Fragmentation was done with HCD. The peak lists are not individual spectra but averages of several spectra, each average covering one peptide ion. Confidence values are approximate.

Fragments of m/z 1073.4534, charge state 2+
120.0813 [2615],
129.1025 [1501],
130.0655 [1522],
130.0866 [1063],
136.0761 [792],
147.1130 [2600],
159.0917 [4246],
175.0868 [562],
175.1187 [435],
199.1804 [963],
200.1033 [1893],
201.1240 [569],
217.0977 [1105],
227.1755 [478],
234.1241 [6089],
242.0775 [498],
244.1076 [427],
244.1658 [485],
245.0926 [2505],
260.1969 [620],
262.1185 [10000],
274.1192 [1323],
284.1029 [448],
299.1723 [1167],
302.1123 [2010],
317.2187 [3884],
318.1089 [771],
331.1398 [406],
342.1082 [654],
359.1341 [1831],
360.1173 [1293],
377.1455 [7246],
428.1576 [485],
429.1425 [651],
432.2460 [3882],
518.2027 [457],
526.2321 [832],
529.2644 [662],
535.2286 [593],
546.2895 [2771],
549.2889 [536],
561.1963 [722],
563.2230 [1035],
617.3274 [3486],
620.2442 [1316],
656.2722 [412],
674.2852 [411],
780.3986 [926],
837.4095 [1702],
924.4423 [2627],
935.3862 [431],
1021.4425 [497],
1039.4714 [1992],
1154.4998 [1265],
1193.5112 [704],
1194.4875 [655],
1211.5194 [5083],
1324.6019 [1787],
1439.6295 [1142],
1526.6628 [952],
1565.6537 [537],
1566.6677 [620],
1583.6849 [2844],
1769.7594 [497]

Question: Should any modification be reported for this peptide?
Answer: Affirmative: deamidation on N17.

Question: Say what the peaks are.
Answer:
120.0813 imm. F
129.1025 y1-H2O
130.0866 y1-NH3
136.0761 imm. Y
147.1130 y1
159.0917 imm. W
234.1241 a2
244.1076 b2-H2O
245.0926 b2-NH3
260.1969 y2
262.1185 b2
274.1192 DW-CO internal
302.1123 DW internal
317.2187 y3
331.1398 WGS internal
359.1341 b3-H2O
360.1173 b3-NH3
377.1455 b3
432.2460 y4
529.2644 y5-NH3
535.2286 a4
546.2895 y5
563.2230 b4
617.3274 y6
620.2442 b5
837.4095 y8
924.4423 y9
935.3862 b8
1039.4714 y10
1154.4998 y11
1193.5112 y12-H2O
1194.4875 y12-NH3
1211.5194 y12
1324.6019 y13
1439.6295 y14
1526.6628 y15
1566.6677 y16-NH3
1583.6849 y16
1769.7594 y17

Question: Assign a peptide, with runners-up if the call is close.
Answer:
1. NFDWGSDLGDDSGYANN[+0.9840]GIK [99%]

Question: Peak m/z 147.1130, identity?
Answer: m/z 147.1130 represents y1, namely the last residue (K), charge 1+.

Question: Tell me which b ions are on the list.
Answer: b2, b3, b4, b5 and b8.